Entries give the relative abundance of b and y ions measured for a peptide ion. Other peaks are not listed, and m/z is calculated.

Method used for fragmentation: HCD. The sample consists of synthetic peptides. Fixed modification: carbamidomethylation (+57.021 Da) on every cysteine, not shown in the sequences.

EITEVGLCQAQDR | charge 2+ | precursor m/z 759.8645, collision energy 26
175.12[39] y1, 243.13[93] b2, 290.15[53] y2, 344.18[52] b3, 418.20[46] y3, 473.22[180] b4, 474.22[23] y8(2+), 489.24[88] y4, 523.76[106] y9(2+), 572.29[110] b5,
588.28[20] y10(2+), 617.30[110] y5, 629.31[24] b6, 638.80[160] y11(2+), 742.40[20] b7, 777.33[299] y6, 890.41[133] y7, 947.44[1000] y8, 1030.49[18] b9, 1046.50[271] y9,
1175.55[137] y10, 1276.59[144] y11

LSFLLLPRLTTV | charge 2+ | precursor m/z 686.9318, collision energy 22
219.13[30] y2, 348.19[63] b3, 461.28[90] b4, 574.36[206] b5, 686.42[1000] y6, 799.50[192] y7, 912.59[147] y8, 1025.67[44] y9, 1154.73[32] b10

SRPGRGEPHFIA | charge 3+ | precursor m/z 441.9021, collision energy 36
203.14[38] y2, 244.14[65] y4(2+), 244.14[65] b2, 306.17[19] b6(2+), 370.69[261] b7(2+), 419.22[302] b8(2+), 487.27[23] y4, 487.75[1000] b9(2+), 561.28[95] b10(2+), 740.38[11] b7,
837.43[47] b8

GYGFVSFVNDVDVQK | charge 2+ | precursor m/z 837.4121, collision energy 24
147.11[39] y1, 221.09[64] b2, 275.17[73] y2, 278.11[176] b3, 374.24[59] y3, 425.18[199] b4, 458.74[7] y8(2+), 489.27[100] y4, 524.25[205] b5, 575.79[10] y10(2+),
588.34[34] y5, 611.28[52] b6, 625.32[26] y11(2+), 698.86[23] y12(2+), 703.36[63] y6, 727.37[22] y13(2+), 758.35[43] b7, 817.41[288] y7, 857.42[39] b8, 916.47[293] y8,
1063.54[273] y9, 1086.49[19] b10, 1150.57[1000] y10, 1185.56[20] b11, 1249.64[404] y11, 1300.58[27] b12, 1396.71[18] y12, 1399.65[15] b13, 1453.73[48] y13, 1527.71[15] b14

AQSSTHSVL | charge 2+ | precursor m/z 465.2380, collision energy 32
132.10[429] y1, 200.10[1000] b2, 231.17[79] y2, 287.14[80] b3, 350.16[37] b7(2+), 455.26[304] y4, 556.31[113] y5, 643.34[120] y6, 699.31[126] b7, 730.37[879] y7

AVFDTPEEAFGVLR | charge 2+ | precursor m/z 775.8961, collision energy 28
171.11[202] b2, 175.12[31] y1, 288.20[54] y2, 318.18[62] b3, 387.27[8] y3, 433.21[92] b4, 444.29[78] y4, 509.27[261] y9(2+), 534.26[212] b5, 559.80[149] y10(2+),
591.36[70] y5, 631.31[6] b6, 662.40[81] y6, 690.84[62] y12(2+), 740.38[7] y13(2+), 791.44[62] y7, 889.39[6] b8, 920.48[52] y8, 960.43[13] b9, 1017.54[1000] y9,
1118.58[160] y10, 1164.52[6] b11, 1233.61[206] y11, 1380.68[131] y12